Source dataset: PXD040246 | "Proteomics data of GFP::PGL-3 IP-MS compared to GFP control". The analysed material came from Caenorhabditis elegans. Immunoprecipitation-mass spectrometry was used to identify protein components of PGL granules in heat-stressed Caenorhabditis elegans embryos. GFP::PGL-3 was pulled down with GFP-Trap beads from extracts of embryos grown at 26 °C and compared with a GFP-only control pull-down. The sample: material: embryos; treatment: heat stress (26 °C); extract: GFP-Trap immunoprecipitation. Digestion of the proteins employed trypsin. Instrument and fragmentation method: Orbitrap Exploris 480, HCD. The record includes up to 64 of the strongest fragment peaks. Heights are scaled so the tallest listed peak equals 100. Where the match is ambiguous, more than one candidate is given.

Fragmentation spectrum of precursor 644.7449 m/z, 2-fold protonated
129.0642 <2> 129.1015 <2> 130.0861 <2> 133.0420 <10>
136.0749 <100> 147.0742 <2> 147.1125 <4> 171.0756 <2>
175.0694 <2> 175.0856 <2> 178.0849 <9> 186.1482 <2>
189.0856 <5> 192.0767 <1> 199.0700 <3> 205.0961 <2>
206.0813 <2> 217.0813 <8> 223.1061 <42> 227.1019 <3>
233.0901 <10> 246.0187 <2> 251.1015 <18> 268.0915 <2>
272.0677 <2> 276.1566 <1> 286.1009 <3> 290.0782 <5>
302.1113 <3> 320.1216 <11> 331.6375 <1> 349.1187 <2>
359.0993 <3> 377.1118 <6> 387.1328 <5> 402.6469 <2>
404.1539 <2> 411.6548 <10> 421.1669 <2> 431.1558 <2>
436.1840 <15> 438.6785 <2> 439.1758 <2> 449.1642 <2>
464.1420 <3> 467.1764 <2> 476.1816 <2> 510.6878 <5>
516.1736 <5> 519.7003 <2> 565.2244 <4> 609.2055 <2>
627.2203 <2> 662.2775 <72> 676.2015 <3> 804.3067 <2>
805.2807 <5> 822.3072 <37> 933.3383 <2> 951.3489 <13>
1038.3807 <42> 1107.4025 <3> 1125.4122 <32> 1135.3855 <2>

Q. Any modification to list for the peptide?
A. Yes - carbamidomethylation on C5 and carbamidomethylation on C8.

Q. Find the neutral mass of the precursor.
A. Result 1287.475 Da; calc: (m/z − 1.00728) × 2.

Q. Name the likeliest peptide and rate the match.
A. YSSEC(+57.02)PEC(+57.02)EK - 99%

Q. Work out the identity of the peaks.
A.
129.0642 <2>[?] 129.1015 <2>[y1-H2O] 130.0861 <2>[y1-NH3] 133.0420 <10>[Imm-C(cam)]
136.0749 <100>[Imm-Y] 147.0742 <2>[internal-SS-CO] 147.1125 <4>[y1] 171.0756 <2>[?]
175.0694 <2>[internal-SS] 175.0856 <2>[?] 178.0849 <9>[?] 186.1482 <2>[?]
189.0856 <5>[internal-SE-CO] 192.0767 <1>[?] 199.0700 <3>[internal-SE-H2O] 205.0961 <2>[?]
206.0813 <2>[?] 217.0813 <8>[internal-SE] 223.1061 <42>[a2] 227.1019 <3>[internal-PE]
233.0901 <10>[b2-H2O] 246.0187 <2>[?] 251.1015 <18>[b2] 268.0915 <2>[?]
272.0677 <2>[internal-EC(+57.02)-H2O] 276.1566 <1>[y2] 286.1009 <3>[?] 290.0782 <5>[internal-EC(+57.02)]
302.1113 <3>[?] 320.1216 <11>[b3-H2O] 331.6375 <1>[?] 349.1187 <2>[?]
359.0993 <3>[internal-SEC(+57.02)-H2O] 377.1118 <6>[internal-SEC(+57.02)] 387.1328 <5>[internal-EC(+57.02)P] 402.6469 <2>[y6-H2O++]
404.1539 <2>[?] 411.6548 <10>[y6++] 421.1669 <2>[?] 431.1558 <2>[?]
436.1840 <15>[y3] 438.6785 <2>[?] 439.1758 <2>[?] 449.1642 <2>[b4-H2O]
464.1420 <3>[internal-SSEC(+57.02)] 467.1764 <2>[b4] 476.1816 <2>[y7++] 510.6878 <5>[y8-H2O++]
516.1736 <5>[internal-EC(+57.02)PE] 519.7003 <2>[y8++] 565.2244 <4>[y4] 609.2055 <2>[b5-H2O]
627.2203 <2>[?] 662.2775 <72>[y5] 676.2015 <3>[?] 804.3067 <2>[y6-H2O]
805.2807 <5>[y6-NH3] 822.3072 <37>[y6] 933.3383 <2>[y7-H2O] 951.3489 <13>[y7]
1038.3807 <42>[y8] 1107.4025 <3>[y9-H2O] 1125.4122 <32>[y9] 1135.3855 <2>[?]